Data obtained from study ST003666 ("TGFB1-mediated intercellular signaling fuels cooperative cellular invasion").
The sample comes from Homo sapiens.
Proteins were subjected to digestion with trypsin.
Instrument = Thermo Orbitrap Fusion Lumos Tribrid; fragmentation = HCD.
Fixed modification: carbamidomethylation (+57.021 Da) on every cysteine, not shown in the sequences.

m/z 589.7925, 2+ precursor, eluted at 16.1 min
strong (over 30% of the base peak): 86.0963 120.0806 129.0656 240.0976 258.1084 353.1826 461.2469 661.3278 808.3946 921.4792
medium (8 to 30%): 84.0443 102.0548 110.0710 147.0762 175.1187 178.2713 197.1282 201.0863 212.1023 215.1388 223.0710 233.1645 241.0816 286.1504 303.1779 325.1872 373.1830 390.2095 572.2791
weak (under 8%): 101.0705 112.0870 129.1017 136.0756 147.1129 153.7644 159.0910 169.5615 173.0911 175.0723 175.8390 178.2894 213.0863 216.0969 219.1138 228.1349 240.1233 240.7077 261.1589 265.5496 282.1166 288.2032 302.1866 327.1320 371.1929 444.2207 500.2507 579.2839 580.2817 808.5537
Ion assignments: y(7) 661.3278; y(8) 808.3946; b(2)-18 240.0976; y(5) 461.2469; b(2) 258.1084; imm L/I 86.0963; int. GA 129.0656; b(3)-18 353.1826; y(9) 921.4792; imm F 120.0806; imm E-18 84.0443; a(1) 102.0548; y(1) 175.1187; y(4) 390.2095; b(2)-17 241.0816; y(4)-17 373.1830; int. LF-28 233.1645; y(3) 303.1779; y(3)-17 286.1504; int. AE 201.0863; int. LF 261.1589; b(3) 371.1929; y(5)-17 444.2207; int. FA 219.1138; int. ASG 216.0969; imm Q 101.0705; b(4)-18 500.2507; int. AE-28 173.0911; imm R-17 112.0870
Peptide call: EQLFAEASGAR (almost certain)
Modified residues: none
Calculated mass: 1177.5728 Da
Organism: Homo sapiens